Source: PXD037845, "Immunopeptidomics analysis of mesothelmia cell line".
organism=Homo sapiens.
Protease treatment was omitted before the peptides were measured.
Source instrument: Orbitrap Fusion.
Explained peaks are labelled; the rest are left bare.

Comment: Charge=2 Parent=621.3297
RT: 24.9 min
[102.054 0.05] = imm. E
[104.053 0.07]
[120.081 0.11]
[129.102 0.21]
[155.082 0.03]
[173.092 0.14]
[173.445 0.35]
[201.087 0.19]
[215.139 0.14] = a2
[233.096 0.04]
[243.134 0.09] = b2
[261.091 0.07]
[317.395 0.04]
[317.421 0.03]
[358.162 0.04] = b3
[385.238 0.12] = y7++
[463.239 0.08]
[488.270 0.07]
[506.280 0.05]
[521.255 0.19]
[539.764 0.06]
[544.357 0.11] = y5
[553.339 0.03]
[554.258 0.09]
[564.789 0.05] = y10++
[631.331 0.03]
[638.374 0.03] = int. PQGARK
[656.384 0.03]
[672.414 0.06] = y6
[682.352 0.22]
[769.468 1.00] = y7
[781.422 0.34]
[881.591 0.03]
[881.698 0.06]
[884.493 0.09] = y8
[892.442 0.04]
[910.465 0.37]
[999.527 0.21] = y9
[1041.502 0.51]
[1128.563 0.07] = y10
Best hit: LEDDPQGARKI, probability 99%
Formula: C52H88N16O19
Precursor mass error: +3.0 ppm
Backbone bonds with an ion: 6 of 10
Neutral mass: 1240.645 Da
Order taken from the database: G7-I11
Probable second peptide in the scan: AEMEVKRESY [z=2] - 201.087 is b2; 554.258 is y4; 682.352 is y5; 781.422 is y6; 910.465 is y7; 1041.502 is y8